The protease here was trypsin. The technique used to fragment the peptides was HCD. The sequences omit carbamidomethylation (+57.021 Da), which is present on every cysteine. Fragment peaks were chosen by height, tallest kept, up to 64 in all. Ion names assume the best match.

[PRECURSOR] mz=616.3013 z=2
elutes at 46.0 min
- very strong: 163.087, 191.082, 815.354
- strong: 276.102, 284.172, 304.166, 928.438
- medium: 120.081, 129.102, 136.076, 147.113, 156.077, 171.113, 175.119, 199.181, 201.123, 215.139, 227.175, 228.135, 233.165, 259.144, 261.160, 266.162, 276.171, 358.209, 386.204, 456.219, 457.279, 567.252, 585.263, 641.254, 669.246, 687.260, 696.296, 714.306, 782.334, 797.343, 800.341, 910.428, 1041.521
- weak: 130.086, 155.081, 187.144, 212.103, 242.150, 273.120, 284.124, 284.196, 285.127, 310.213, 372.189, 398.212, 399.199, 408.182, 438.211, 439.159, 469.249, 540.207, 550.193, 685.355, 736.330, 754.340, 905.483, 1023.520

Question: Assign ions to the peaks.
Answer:
147.113	y1 +K
284.172	y2 +H
399.199	y3 +D
456.219	y4 +G
585.263	y5 +E
714.306	y6 +E
815.354	y7 +T
408.182	y7^2+
928.438	y8 +L
1041.521	y9 +I
191.082	b1 +(carb)-F
304.166	b2 +I
129.102	y1-H2O
130.086	y1-NH3
266.162	y2-H2O
438.211	y4-H2O
567.252	y5-H2O
696.296	y6-H2O
797.343	y7-H2O
910.428	y8-H2O
1023.520	y9-H2O
163.087	a1
276.171	a2
187.144	int LT-CO
199.181	int IL-CO
215.139	int LT
227.175	int IL
439.159	int EGDH
120.081	immonium F

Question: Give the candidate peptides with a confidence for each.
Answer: (carb)-FILTEEGDHK [99%]

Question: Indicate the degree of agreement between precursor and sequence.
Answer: Expected m/z 616.3013; deviation 0.0 ppm.

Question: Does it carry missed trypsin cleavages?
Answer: None were missed.

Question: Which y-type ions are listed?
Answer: y1, y2, y3, y4, y5, y6, y7, y8 and y9.

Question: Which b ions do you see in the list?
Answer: b1 and b2.